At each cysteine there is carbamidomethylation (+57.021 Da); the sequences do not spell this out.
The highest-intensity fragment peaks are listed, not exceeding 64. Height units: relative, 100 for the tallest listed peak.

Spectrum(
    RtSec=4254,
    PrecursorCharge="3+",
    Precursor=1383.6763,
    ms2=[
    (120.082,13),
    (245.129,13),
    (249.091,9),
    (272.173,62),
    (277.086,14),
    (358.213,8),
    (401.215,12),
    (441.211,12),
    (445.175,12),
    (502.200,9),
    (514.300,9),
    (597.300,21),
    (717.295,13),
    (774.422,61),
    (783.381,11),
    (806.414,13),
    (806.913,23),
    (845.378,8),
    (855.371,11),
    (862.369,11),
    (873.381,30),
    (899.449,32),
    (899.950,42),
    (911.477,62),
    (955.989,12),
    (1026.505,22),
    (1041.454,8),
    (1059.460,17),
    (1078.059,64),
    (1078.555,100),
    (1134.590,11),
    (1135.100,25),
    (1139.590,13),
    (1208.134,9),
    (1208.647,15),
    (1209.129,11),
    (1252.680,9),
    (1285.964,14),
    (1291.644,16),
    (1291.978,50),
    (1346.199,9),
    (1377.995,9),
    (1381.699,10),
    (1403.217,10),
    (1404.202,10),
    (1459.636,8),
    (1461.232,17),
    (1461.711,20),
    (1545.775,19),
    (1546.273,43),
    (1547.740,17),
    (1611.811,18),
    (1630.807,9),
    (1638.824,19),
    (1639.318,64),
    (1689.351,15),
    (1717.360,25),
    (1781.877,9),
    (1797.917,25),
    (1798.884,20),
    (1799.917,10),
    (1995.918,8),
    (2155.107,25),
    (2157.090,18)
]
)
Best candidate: M(+15.99)EPAGSQGVWGLDDFQFLPFIWGSSQLIDHPYLEPR
Est. probability: 99%
Modifications: oxidation on M1
Formula: C193H274N46O55S
Calculated mass: 4147.9778 Da
From protein: Serine/threonine-protein phosphatase 2A activator (PTPA, Q15257)
Protein positions: 236-271
Protein's organism: Homo sapiens
Stretches of unproven order: M1-E2, P3-A4, S6-Q7, G8-V9, G11-D13, F15-Q16, P19-F20, G23-Q26, P31-Y32, P35-R36
Fragment annotation: F immonium = 120.082, internal-PF = 245.129, a2 = 249.091, y2 = 272.173, b2 = 277.086, internal-FLP = 358.213, y3 = 401.215, internal-PAGSQ = 441.211, b4 = 445.175, b5 = 502.200, y4 = 514.300, b7 = 717.295, y6 = 774.422, y14^2+ = 806.414, y14^2+ iso1 = 806.913, b9-18 = 855.371, b9 = 873.381, y15^2+ = 899.449, y15^2+ iso1 = 899.950, y7 = 911.477, y16^2+ = 955.989, y8 = 1026.505, b10-18 = 1041.454, b10 = 1059.460, y18^2+ = 1078.059, y18^2+ iso1 = 1078.555, y19^2+ = 1134.590, y19^2+ iso1 = 1135.100, y9 = 1139.590, y20^2+ = 1208.134, y10 = 1252.680, y34^3+ = 1291.644, y34^3+ iso1 = 1291.978, parent-17^3+ = 1377.995, y23^2+ = 1403.217, b14 = 1459.636, y26^2+ = 1545.775, y26^2+ iso1 = 1546.273, y14 = 1611.811, y27^2+ = 1638.824, y27^2+ iso1 = 1639.318, y15 = 1797.917, y18 = 2155.107

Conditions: Organism(s): Homo sapiens. Digestion protease: trypsin. Fragmentation type: HCD.